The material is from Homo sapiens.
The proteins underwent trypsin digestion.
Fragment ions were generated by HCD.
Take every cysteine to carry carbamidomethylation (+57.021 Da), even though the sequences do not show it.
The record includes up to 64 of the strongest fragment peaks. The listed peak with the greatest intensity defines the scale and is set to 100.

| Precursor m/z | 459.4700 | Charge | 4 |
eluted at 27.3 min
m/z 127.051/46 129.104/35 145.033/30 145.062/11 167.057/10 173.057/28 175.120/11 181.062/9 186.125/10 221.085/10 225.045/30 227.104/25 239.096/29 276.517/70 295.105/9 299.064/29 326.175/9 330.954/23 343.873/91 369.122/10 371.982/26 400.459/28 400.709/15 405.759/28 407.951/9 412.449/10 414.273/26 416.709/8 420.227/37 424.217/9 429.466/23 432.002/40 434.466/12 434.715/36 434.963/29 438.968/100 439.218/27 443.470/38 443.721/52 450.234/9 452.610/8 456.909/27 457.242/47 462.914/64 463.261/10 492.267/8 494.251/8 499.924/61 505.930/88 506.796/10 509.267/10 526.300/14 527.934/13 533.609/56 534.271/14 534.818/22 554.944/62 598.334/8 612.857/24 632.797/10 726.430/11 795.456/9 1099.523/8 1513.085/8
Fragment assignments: 145.062 (a2); 173.057 (b2); 175.120 (y1); 276.517 (y6³⁺); 343.873 (y8³⁺); 405.759 (y6-NH3²⁺); 414.273 (y6²⁺); 420.227 (y10³⁺); 443.470 (precursor-CH4SO⁴⁺); 443.721 (precursor-CH4SO⁴⁺ 13C); 462.914 (y11³⁺); 505.930 (y12³⁺); 554.944 (y13³⁺)
Peptide: GDM[Oxidation]EQNDSDNRRIIR (fairly high)
PTMs: oxidation on M3
Theoretical neutral mass: 1833.8388 Da
Matched intensity: 36%
Source protein: Ras GTPase-activating protein-binding protein 2 (G3BP2, Q9UN86)
Protein positions: 312-326
Taxon: Homo sapiens
Precursor neutral mass: 1833.851 Da
Order taken from the database: G1-D2, N6-D7, S8-D9, N10-I14